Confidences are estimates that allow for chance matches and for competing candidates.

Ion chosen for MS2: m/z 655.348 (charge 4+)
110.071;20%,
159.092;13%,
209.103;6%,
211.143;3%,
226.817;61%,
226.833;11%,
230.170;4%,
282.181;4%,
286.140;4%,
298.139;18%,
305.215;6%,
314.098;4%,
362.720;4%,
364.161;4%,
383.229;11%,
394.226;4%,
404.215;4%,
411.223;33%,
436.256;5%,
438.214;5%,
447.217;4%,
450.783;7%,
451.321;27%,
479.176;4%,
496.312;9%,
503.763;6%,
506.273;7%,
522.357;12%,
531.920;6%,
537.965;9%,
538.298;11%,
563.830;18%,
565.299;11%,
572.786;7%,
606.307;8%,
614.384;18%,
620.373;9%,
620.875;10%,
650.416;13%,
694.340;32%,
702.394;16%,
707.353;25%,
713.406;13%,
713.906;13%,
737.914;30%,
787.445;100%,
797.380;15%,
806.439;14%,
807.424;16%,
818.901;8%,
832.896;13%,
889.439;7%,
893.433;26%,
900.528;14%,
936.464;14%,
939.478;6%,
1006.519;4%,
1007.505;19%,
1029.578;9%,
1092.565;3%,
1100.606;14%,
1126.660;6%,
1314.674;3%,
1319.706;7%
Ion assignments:
| m/z | ion |
|---|---|
| 451.321 | y1 |
| 614.384 | y2 |
| 702.394 | y9^2 |
| 737.914 | y10^2 |
| 806.439 | y11^2 |
| 537.965 | y11^3 |
| 436.256 | b1 |
| 565.299 | b2 |
| 694.340 | b3 |
| 807.424 | b4 |
| 936.464 | b5 |
| 1007.505 | b6 |
| 572.786 | b7^2 |
| 797.380 | b11^2 |
| 832.896 | b12^2 |
| 889.439 | b13^2 |
| 110.071 | Imm-H |
| 305.215 | whole tag |
| 538.298 | y11^3+i |
Possible peptides: {"[+304.2071]-MEELEAHAIENAIVQYK[+304.2071] with a sodium ion in place of a proton (+21.982 Da); the site is not settled": 0.90}
Protein match: DNA binding HTH domain-containing protein (Bd1238, Q6MNL0) | Protein's organism: Bdellovibrio bacteriovorus | Measured neutral mass: 2617.363 Da

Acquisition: Cleavage enzyme: trypsin. MS/MS acquired on Orbitrap Fusion Lumos.